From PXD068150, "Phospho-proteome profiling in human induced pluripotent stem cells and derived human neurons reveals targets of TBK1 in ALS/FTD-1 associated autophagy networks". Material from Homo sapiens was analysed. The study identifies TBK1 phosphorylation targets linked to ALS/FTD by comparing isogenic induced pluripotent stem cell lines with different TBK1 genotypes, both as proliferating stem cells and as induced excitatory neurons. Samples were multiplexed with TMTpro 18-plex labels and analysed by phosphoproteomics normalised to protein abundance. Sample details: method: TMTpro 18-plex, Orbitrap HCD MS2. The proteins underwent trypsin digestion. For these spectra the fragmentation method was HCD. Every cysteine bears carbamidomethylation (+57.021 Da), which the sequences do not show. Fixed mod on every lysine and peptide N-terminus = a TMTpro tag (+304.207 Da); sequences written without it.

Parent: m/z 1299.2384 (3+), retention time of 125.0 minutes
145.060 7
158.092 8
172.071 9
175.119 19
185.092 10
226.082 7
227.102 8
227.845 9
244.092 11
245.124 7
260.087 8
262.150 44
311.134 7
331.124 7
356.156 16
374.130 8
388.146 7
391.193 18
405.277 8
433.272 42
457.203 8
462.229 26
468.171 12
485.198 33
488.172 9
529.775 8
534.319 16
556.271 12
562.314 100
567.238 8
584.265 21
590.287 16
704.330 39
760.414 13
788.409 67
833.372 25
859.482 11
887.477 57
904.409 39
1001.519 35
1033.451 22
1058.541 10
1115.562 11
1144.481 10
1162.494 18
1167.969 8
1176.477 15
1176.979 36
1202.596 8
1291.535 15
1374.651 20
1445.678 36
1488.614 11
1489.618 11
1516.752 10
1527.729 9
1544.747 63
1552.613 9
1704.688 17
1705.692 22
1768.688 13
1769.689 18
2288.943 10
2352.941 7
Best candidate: QEPEVNGGSGDAVPSGNEVSENM(+15.99)EEEAENQAESR
Probability correct: 99%
Mods: oxidation on M23 | Molecular formula: C148[13C]7H244N44[15N]2O69S | Share of listed intensity explained: 92% | Bonds covered: 24 of 33 | Precursor neutral mass: 3894.693 Da | Order taken from the database: P3-E4, G10-D11, P14-V19, S20-E21, N22-M23
Peak labels: {"145.060": "GS internal", "158.092": "y1-NH3+", "172.071": "NG internal", "175.119": "y1+", "185.092": "PS internal", "226.082": "NE-H2O internal", "227.102": "EP internal", "244.092": "NE internal", "245.124": "y2-NH3+", "260.087": "SGD internal", "262.150": "y2+", "331.124": "SEN internal", "356.156": "PSGN internal", "388.146": "SGNE internal", "391.193": "y3+", "405.277": "a1+", "433.272": "b1+", "462.229": "y4+", "485.198": "PSGNE internal", "534.319": "a2+", "562.314": "b2+", "584.265": "PSGNEV internal", "590.287": "y5+", "704.330": "y6+", "760.414": "a4+", "788.409": "b4+", "833.372": "y7+", "859.482": "a5+", "887.477": "b5+", "904.409": "y8+", "1001.519": "b6+", "1033.451": "y9+", "1058.541": "b7+", "1115.562": "b8+", "1144.481": "y10-H2O+", "1162.494": "y10+", "1167.969": "y21-NH3++", "1176.477": "y21++", "1176.979": "y21++ 13C", "1202.596": "b9+", "1291.535": "y11+", "1374.651": "b11+", "1445.678": "b12+", "1488.614": "y13-CH4SO+", "1489.618": "y13-CH4SO+ 13C", "1516.752": "a13+", "1527.729": "b13-NH3+", "1544.747": "b13+", "1552.613": "y13+", "1704.688": "y15-CH4SO+", "1705.692": "y15-CH4SO+ 13C", "1768.688": "y15+", "1769.689": "y15+ 13C"}